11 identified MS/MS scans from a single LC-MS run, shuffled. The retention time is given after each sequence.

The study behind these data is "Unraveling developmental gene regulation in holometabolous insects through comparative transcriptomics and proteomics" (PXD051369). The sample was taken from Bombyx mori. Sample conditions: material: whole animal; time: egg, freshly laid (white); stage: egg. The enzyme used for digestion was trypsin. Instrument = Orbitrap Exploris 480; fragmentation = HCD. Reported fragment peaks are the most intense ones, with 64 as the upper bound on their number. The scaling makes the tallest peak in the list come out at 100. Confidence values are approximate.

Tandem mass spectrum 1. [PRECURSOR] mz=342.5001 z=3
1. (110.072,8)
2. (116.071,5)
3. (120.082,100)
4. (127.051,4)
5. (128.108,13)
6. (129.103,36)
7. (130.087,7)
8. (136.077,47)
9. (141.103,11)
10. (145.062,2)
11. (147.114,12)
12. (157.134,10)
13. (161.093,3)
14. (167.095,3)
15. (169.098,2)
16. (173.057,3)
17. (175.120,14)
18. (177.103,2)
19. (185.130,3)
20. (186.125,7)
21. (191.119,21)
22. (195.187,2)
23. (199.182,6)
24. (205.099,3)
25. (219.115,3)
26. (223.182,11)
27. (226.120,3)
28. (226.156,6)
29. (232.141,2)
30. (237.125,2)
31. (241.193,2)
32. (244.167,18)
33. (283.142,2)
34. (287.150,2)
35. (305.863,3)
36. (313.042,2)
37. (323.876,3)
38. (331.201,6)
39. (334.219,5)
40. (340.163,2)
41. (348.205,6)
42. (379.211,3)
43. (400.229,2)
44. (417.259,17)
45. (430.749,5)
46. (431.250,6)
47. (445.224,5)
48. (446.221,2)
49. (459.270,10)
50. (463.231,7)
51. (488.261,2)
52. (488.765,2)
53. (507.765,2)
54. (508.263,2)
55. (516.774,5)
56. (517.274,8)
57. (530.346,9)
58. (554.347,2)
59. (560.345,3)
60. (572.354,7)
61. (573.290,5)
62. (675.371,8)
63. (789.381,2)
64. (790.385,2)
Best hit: TSTYGHFGR
Conf.: highly likely, 95%
Peak identities: {"immonium H": 110.072, "immonium F": 120.082, "immonium Y": 136.077, "a2": 161.093, "y1": 175.120, "y2": 232.141, "y5^2": 287.150, "y3": 379.211, "y5": 573.290}
tR = 33.2 min

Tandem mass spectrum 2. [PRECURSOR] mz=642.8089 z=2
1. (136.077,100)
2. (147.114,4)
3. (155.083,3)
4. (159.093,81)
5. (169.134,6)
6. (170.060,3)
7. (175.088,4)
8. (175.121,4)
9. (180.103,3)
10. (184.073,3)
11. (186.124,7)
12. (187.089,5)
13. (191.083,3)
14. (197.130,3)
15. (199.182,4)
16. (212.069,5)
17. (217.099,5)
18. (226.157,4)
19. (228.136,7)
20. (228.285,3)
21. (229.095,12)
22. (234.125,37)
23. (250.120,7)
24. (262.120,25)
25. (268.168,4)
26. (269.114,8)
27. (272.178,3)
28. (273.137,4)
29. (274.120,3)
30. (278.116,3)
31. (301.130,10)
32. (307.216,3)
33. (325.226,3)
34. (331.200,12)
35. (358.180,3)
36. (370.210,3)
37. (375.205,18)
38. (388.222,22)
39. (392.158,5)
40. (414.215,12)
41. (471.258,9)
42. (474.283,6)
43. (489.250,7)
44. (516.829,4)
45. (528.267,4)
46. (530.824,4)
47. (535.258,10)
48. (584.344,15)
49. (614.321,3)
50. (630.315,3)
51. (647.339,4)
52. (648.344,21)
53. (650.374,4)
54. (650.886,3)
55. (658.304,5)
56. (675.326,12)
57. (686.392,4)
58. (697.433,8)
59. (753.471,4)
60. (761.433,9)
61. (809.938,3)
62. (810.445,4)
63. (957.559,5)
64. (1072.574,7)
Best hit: NFINWINNYS
Conf.: highly likely, 95%
Peak identities: {"immonium Y": 136.077, "immonium W": 159.093, "int(IN)": 228.136, "int(NN)": 229.095, "a2": 234.125, "int(NY-CO)": 250.120, "b2": 262.120, "y2": 269.114, "int(NW-CO)": 273.137, "int(NY)": 278.116, "int(NW)": 301.130, "b3-NH3": 358.180, "b3": 375.205, "int(NNY)": 392.158, "int(INW)": 414.215, "b4": 489.250, "a5": 647.339, "b5-NH3": 658.304, "b5": 675.326}
Probable second peptide in the scan: KPVALLMHGLLGSADDWLLM[Oxidation]GPSK, 4+, precursor 642.10. Ions: y1 147.114, b2 226.157, b3 325.226, y3 331.200, y4 388.222, y5 535.258, y6 648.344, b7 753.471
tR = 112.7 min

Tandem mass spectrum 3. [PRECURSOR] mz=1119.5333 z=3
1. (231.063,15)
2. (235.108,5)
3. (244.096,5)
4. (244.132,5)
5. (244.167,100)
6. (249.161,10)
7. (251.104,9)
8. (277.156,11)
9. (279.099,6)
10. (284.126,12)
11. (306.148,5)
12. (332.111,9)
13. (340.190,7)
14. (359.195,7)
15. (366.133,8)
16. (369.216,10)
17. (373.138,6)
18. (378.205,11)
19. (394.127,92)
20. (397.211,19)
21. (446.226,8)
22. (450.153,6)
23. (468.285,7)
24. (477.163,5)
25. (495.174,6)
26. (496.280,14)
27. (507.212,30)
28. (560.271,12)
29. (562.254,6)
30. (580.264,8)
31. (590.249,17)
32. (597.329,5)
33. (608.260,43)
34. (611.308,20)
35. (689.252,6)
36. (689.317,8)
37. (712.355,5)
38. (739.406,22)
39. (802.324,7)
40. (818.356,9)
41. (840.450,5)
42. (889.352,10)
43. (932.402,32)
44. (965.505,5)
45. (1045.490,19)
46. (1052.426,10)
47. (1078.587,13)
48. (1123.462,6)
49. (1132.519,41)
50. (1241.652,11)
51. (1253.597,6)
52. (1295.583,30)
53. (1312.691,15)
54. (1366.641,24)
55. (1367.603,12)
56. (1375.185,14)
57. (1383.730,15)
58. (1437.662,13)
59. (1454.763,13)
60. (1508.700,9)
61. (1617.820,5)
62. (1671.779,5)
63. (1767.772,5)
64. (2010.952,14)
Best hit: DDYLTPEGLVDKPELYAAAYSLNEENSDPK
Conf.: almost certain, 99%
Peak identities: {"b2": 231.063, "int(YA)": 235.108, "int(NE)": 244.096, "int(DK)": 244.132, "y2": 244.167, "int(YL-CO)": 249.161, "int(YS)": 251.104, "int(YL)": 277.156, "int(DY)": 279.099, "int(PEG)": 284.126, "int(YAA)": 306.148, "int(PEL)": 340.190, "y3": 359.195, "a3": 366.133, "int(NEE)": 373.138, "int(YLT)": 378.205, "b3": 394.127, "int(PEGL)": 397.211, "y4": 446.226, "int(KPEL)": 468.285, "int(PEGLV)": 496.280, "b4": 507.212, "y5": 560.271, "a5": 580.264, "b5-H2O": 590.249, "b5": 608.260, "int(PEGLVD)": 611.308, "y6": 689.317, "y7": 818.356, "y8": 932.402, "y9": 1045.490, "y10": 1132.519, "y11": 1295.583, "y25^2": 1375.185, "y13": 1437.662, "y14": 1508.700, "y18": 2010.952}
tR = 109.4 min

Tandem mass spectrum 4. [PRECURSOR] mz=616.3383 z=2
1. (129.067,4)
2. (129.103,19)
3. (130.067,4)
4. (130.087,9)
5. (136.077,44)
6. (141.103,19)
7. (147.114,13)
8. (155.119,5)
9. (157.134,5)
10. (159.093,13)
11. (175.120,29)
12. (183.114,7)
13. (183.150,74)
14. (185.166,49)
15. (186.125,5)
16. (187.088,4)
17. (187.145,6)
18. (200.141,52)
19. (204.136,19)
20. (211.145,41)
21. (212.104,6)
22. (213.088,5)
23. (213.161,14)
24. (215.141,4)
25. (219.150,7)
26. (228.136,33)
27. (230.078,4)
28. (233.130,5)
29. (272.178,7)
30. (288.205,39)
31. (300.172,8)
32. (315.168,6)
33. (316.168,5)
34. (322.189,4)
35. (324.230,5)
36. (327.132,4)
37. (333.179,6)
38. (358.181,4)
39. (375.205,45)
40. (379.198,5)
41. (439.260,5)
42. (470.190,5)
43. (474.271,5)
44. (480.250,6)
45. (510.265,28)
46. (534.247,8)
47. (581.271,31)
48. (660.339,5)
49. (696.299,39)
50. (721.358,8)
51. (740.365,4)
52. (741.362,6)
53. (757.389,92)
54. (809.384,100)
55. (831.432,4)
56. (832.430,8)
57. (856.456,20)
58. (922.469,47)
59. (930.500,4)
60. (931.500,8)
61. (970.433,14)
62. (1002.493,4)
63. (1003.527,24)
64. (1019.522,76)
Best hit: IVPLLDNYER
Conf.: almost certain, 99%
Peak identities: {"immonium Y": 136.077, "y1": 175.120, "a2": 185.166, "b2": 213.161, "int(PLL)": 324.230, "int(PLLD)": 439.260, "y8^2": 510.265, "y4": 581.271, "y5": 696.299, "y6": 809.384, "y7": 922.469, "y8-NH3": 1002.493, "y8": 1019.522}
tR = 88.5 min

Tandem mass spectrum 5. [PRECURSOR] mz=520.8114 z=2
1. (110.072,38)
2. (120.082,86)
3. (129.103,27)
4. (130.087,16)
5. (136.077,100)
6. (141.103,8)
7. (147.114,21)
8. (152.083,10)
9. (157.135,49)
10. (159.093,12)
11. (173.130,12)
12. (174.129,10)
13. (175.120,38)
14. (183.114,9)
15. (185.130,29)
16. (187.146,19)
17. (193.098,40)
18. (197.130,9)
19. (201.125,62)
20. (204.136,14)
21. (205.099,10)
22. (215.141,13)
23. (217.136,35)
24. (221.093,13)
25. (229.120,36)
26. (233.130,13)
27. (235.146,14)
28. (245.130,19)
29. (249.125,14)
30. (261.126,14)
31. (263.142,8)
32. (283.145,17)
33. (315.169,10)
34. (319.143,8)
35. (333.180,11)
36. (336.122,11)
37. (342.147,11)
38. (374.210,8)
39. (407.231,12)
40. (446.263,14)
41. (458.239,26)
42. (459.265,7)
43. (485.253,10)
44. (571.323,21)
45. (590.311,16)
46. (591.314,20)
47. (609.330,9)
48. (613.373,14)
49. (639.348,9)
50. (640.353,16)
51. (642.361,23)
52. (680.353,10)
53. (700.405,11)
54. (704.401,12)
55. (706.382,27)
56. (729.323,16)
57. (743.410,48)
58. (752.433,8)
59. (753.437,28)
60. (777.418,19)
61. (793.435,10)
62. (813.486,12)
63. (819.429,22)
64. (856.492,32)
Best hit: AIITALGPER
Conf.: almost certain, 99%
Peak identities: {"a2": 157.135, "y1": 175.120, "b2": 185.130, "y4": 458.239, "y5": 571.323, "y6": 642.361, "y7": 743.410, "y8": 856.492}
tR = 72.2 min

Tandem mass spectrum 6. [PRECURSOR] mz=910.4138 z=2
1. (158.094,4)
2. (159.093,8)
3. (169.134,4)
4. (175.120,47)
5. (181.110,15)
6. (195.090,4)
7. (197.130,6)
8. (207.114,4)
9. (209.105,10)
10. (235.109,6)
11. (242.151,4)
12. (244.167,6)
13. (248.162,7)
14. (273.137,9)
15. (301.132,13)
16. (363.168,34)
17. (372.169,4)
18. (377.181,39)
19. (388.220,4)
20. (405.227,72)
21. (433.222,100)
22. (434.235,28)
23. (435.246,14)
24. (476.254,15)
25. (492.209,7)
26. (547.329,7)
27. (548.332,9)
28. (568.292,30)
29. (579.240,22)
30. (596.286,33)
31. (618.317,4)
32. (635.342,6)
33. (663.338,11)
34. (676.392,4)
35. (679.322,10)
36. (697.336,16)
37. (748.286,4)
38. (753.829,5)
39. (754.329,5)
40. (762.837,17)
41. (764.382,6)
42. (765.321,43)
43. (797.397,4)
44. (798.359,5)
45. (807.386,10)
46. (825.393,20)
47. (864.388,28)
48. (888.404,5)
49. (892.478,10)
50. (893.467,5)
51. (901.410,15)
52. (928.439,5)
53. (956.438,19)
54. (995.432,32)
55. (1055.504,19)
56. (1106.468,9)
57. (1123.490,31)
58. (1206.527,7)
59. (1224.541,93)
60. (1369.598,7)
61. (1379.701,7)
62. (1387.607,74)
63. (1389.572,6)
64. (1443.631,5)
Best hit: [Gln->pyro-Glu]-QIAHYTQMVWSDSDR
Conf.: almost certain, 99%
Peak identities: {"y1-NH3": 158.094, "immonium W": 159.093, "y1": 175.120, "int(AH-CO)": 181.110, "a2": 197.130, "b2-H2O": 207.114, "int(AH)": 209.105, "int(HY-CO)": 273.137, "int(HY)": 301.132, "int(AHY)": 372.169, "y3": 377.181, "a4": 405.227, "b4": 433.222, "y4": 492.209, "a5": 568.292, "y5": 579.240, "b5": 596.286, "b6-H2O": 679.322, "b6": 697.336, "y12-H2O^2": 753.829, "y12-NH3^2": 754.329, "y12^2": 762.837, "y6": 765.321, "a7": 797.397, "y13^2": 798.359, "b7-H2O": 807.386, "b7": 825.393, "y7": 864.388, "precursor-H2O^2": 901.410, "a8": 928.439, "b8": 956.438, "y8": 995.432, "b9": 1055.504, "y9-NH3": 1106.468, "y9": 1123.490, "y10-H2O": 1206.527, "y10": 1224.541, "y11-H2O": 1369.598, "y11": 1387.607}
tR = 96.3 min

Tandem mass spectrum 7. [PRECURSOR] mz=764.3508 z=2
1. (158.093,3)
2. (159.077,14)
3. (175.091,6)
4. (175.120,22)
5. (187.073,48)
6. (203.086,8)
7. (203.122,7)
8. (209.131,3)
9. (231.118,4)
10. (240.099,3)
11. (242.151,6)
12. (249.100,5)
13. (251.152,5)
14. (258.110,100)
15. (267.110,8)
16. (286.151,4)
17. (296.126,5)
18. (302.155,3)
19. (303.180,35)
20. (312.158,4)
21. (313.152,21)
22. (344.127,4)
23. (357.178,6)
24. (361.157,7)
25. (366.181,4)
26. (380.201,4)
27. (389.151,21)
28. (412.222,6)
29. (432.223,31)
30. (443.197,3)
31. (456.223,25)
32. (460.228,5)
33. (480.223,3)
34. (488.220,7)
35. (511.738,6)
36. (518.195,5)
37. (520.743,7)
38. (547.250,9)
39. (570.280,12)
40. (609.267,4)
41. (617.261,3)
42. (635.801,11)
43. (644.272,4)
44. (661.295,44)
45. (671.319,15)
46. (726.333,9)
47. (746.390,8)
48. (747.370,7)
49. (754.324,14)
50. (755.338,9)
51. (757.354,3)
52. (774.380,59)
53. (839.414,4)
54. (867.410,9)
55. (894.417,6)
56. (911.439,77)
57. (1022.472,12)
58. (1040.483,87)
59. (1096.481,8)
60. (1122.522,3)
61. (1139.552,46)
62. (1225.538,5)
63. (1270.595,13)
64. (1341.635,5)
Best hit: GEAMVEHLNDEQR
Conf.: almost certain, 99%
Peak identities: {"y1-NH3": 158.093, "a2": 159.077, "int(AM-CO)": 175.091, "y1": 175.120, "b2": 187.073, "int(AM)": 203.086, "int(MV-CO)": 203.122, "int(MV)": 231.118, "b3-H2O": 240.099, "int(EH-H2O)": 249.100, "int(HL)": 251.152, "b3": 258.110, "int(EH)": 267.110, "y2-NH3": 286.151, "int(AMV)": 302.155, "y2": 303.180, "a4": 361.157, "int(VEH)": 366.181, "b4": 389.151, "y3": 432.223, "y7^2": 456.223, "a5": 460.228, "int(HLND)": 480.223, "b5": 488.220, "y8-H2O^2": 511.738, "y8^2": 520.743, "y4": 547.250, "y9^2": 570.280, "b6": 617.261, "y10^2": 635.801, "y5-NH3": 644.272, "y5": 661.295, "y11^2": 671.319, "a7": 726.333, "b7": 754.324, "y6-NH3": 757.354, "y6": 774.380, "a8": 839.414, "b8": 867.410, "y7-NH3": 894.417, "y7": 911.439, "y8-H2O": 1022.472, "y8": 1040.483, "b10": 1096.481, "y9-NH3": 1122.522, "y9": 1139.552, "y10": 1270.595, "y11": 1341.635}
tR = 43.8 min

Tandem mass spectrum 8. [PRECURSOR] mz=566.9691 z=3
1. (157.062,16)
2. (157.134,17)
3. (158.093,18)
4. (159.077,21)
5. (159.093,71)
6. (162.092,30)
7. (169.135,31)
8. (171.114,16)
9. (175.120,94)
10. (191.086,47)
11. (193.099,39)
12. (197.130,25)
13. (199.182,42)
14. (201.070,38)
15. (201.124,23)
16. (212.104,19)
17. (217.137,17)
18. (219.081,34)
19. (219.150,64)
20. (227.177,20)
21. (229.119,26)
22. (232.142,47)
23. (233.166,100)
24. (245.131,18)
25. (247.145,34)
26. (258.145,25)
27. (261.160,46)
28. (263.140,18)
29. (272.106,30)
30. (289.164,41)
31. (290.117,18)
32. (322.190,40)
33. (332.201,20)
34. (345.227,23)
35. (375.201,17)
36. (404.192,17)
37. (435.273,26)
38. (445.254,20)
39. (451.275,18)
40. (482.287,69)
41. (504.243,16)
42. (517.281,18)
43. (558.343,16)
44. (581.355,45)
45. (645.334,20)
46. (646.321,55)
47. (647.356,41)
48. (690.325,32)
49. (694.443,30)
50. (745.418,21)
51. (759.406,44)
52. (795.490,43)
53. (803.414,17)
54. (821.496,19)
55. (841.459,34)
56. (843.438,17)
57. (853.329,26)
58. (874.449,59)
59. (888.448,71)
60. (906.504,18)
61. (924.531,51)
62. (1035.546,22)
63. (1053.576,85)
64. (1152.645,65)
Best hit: MSATGVVEETLVHIGR
Conf.: almost certain, 99%
Peak identities: {"y1-NH3": 158.093, "y1": 175.120, "a2": 191.086, "b2-H2O": 201.070, "b2": 219.081, "y2": 232.142, "int(TGV)": 258.145, "b3-H2O": 272.106, "b3": 290.117, "y3": 345.227, "y4": 482.287, "y5": 581.355, "b7": 646.321, "y6": 694.443, "y7": 795.490, "y8": 924.531, "y9": 1053.576, "y10": 1152.645}
Probable second peptide in the scan: FIALWENNK, 2+, precursor 567.81. Ions: b2 261.160, b3 332.201, y3 375.201, y4 504.243, y5 690.325, y6 803.414, b7 874.449
tR = 103.0 min

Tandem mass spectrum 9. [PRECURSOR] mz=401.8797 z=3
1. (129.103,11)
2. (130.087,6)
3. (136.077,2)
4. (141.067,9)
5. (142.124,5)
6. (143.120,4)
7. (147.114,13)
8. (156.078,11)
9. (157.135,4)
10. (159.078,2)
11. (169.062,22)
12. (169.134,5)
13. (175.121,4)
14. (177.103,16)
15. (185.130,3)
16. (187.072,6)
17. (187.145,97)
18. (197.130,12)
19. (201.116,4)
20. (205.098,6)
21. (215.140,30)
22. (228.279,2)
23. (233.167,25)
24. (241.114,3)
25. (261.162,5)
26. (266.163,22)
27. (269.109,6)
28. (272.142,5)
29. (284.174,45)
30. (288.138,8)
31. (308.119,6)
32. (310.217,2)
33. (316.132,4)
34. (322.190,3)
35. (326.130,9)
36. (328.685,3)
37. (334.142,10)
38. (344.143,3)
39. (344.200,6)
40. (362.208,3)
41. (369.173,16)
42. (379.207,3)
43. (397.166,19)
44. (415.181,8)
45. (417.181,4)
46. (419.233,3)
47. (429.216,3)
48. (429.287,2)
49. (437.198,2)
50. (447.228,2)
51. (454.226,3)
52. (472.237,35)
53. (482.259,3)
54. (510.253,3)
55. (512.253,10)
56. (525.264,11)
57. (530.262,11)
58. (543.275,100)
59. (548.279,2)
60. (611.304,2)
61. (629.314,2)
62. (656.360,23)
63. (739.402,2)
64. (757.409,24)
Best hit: EGFITIAGMHK
Conf.: almost certain, 99%
Peak identities: {"y1-H2O": 129.103, "y1-NH3": 130.087, "y1": 147.114, "int(IA-CO)": 157.135, "a2": 159.078, "b2-H2O": 169.062, "int(GF-CO)": 177.103, "int(IA)": 185.130, "b2": 187.072, "int(IT-CO)": 187.145, "int(IT-H2O)": 197.130, "int(GF)": 205.098, "int(IT)": 215.140, "int(FI-CO)": 233.167, "int(MH-CO)": 241.114, "int(FI)": 261.162, "y2-H2O": 266.163, "int(MH)": 269.109, "y5^2": 272.142, "y2": 284.174, "b3-H2O": 316.132, "int(GMH)": 326.130, "y6^2": 328.685, "b3": 334.142, "int(FIT-H2O)": 344.200, "int(FIT)": 362.208, "y7^2": 379.207, "int(AGMH)": 397.166, "a4": 419.233, "b4-H2O": 429.216, "b4": 447.228, "y4-H2O": 454.226, "y4": 472.237, "b5-H2O": 530.262, "y5": 543.275, "b5": 548.279, "y6": 656.360, "y7-H2O": 739.402, "y7": 757.409}
tR = 76.2 min

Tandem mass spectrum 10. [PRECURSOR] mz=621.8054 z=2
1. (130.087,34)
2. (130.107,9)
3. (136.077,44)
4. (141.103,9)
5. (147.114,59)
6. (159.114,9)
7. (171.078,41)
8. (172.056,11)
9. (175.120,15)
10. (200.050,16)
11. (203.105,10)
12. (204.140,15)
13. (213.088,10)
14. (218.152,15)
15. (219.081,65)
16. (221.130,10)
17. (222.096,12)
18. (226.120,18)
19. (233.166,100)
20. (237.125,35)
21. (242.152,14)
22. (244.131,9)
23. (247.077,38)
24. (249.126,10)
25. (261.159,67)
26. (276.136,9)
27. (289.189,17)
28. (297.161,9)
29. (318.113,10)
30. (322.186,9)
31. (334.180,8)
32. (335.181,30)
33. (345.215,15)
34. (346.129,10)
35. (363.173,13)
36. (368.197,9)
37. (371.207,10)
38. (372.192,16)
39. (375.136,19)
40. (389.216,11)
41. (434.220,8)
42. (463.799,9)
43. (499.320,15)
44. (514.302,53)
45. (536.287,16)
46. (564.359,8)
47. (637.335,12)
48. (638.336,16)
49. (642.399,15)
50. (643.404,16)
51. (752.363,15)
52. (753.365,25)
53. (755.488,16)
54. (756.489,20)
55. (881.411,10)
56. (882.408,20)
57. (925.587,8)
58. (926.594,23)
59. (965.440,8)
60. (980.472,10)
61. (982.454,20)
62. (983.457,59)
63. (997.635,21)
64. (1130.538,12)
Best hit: LFTEDTFQNK
Conf.: almost certain, 99%
Peak identities: {"y1-NH3": 130.087, "y1": 147.114, "a2": 233.166, "y2-NH3": 244.131, "b2": 261.159, "int(TED)": 346.129, "y3-H2O": 371.207, "y3-NH3": 372.192, "y3": 389.216, "y4": 536.287, "y5": 637.335, "y6": 752.363, "y7": 881.411, "b8-NH3": 965.440, "b8": 982.454}
Probable second peptide in the scan: DMAGLLKPQAAK, 2+, precursor 621.85. Ions: y2 218.152, b2 247.077, y3 289.189, b3 318.113, b4 375.136, y5 514.302, y6 642.399, y7 755.488, y9 925.587
tR = 64.1 min

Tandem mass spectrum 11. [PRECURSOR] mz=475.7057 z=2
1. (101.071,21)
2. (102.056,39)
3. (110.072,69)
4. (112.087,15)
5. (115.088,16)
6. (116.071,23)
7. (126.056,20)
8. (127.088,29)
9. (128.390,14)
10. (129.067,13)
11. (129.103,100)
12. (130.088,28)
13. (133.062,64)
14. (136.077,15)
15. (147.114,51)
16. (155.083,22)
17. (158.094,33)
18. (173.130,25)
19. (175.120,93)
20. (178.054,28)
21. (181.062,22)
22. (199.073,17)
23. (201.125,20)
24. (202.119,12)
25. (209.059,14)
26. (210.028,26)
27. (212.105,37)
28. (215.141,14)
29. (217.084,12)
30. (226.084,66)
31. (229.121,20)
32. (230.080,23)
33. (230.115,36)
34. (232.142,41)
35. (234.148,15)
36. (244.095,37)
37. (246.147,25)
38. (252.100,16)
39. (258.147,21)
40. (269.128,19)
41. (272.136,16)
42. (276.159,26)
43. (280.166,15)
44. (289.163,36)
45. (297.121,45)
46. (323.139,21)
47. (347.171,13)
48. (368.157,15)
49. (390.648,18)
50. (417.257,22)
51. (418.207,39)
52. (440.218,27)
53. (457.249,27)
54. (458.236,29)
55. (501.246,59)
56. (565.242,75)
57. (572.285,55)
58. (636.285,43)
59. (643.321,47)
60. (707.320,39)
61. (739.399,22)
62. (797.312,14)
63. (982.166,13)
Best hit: ENAAM[Oxidation]ENR
Conf.: almost certain, 99%
Peak identities: {"a1": 102.056, "immonium R-NH3": 112.087, "y1-NH3": 158.094, "y1": 175.120, "b2-H2O": 226.084, "b2": 244.095, "y2-NH3": 272.136, "y2": 289.163, "b3-H2O": 297.121, "b4-H2O": 368.157, "y3": 418.207, "y4-CH4SO": 501.246, "y4": 565.242, "y5-CH4SO": 572.285, "y5": 636.285, "y6-CH4SO": 643.321, "y6": 707.320}
tR = 13.8 min